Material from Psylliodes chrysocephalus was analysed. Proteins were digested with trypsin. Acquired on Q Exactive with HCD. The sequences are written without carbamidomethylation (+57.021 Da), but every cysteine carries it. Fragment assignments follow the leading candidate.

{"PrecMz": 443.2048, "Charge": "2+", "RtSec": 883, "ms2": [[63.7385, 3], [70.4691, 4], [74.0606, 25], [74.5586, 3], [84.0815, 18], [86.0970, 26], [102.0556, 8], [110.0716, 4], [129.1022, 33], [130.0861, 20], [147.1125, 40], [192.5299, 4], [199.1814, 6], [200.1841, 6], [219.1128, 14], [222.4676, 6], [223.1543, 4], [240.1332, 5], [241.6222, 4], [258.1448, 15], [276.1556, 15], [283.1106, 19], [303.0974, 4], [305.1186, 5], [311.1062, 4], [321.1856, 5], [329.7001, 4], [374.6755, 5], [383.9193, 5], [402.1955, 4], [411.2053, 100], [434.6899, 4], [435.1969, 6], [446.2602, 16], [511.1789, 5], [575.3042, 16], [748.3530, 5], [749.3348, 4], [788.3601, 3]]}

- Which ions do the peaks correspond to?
  y1 +K 147.1125 | y2 +E 276.1556 | y4 +AV 446.2602 | y5 +E 575.3042 | b2 +M[+15.9949]Y 311.1062 | y1-H2O 129.1022 | y1-NH3 130.0861 | y2-H2O 258.1448 | a2 283.1106 | prec-CH4SO++ 411.2053 | prec-NH3++ 434.6899 | immonium K-NH3 84.0815 | immonium E 102.0556

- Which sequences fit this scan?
  1. M[+15.9949]YEAVEK, 0.99

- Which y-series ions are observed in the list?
  y1, y2, y4 and y5.

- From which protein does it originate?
  Uncharacterized protein (PSYICH_LOCUS2493, A0A9P0CHA6), residues 213 to 219.

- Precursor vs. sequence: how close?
  The error is +0.1 ppm, given a calculated m/z of 443.2048.